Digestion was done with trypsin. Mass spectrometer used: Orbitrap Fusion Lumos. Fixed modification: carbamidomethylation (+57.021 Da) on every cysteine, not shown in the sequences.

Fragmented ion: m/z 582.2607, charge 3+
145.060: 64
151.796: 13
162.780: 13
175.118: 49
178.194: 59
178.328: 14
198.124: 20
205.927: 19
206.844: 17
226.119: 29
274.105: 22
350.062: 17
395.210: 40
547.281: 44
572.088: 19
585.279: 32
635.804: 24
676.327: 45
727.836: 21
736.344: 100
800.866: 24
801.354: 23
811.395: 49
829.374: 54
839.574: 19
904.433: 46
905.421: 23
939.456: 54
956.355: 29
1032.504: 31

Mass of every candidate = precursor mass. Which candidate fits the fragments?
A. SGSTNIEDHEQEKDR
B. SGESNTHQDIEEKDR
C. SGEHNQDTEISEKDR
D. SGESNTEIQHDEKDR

Answer: B

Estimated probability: 99%
Assigned peaks: 145.060 is b2; 175.118 is y1; 274.105 is b3; 395.210 is y6++; 547.281 is y4; 585.279 is y9++; 635.804 is y10++; 676.327 is y5; 727.836 is y12-NH3++; 736.344 is y12++; 800.866 is y13++; 829.374 is y14++; 904.433 is y7; 956.355 is b9; 1032.504 is y8